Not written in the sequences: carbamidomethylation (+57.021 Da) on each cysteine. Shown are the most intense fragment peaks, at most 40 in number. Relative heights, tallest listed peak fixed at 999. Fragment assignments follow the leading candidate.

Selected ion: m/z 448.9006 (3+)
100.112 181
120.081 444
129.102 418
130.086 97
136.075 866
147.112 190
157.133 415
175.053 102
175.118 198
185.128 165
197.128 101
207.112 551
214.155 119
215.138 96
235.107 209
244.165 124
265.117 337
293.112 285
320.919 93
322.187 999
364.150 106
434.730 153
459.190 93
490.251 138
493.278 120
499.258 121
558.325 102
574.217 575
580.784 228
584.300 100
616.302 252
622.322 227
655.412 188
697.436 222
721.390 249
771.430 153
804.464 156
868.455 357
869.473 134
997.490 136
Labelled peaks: 120.081 = F immonium | 129.102 = y1-H2O | 130.086 = y1-NH3 | 136.075 = Y immonium | 147.112 = y1 | 157.133 = a2 | 185.128 = b2 | 207.112 = int AY-CO | 235.107 = int AY | 265.117 = int YE-CO | 293.112 = int YE | 364.150 = int AYE | 434.730 = y7++ | 490.251 = y8-H2O++ | 493.278 = y4 | 499.258 = y8++ | 558.325 = y5-CH4SO | 580.784 = y9++ | 584.300 = y10-CH4SO++ | 616.302 = y10++ | 622.322 = y5 | 721.390 = y6 | 804.464 = y7-CH4SO | 868.455 = y7 | 997.490 = y8
Sequences that fit:
* IAYEFVEM[Oxidation]KAK (firm)
Mods: oxidation on M8
Calculated monoisotopic mass: 1343.6795 Da
Source protein: Adenosine deaminase (ADA, P00813)
Position in protein: 82-92
Protein's organism: Homo sapiens

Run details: Taxonomy: Homo sapiens. Secretome and extracellular vesicle proteins from AML blast cultures were analysed by LC-MS/MS on a Q Exactive. Sample details: clinical group: acute myeloid leukemia; method: Q Exactive LC-MS/MS. Protein digestion was performed with trypsin. The technique used to fragment the peptides was HCD.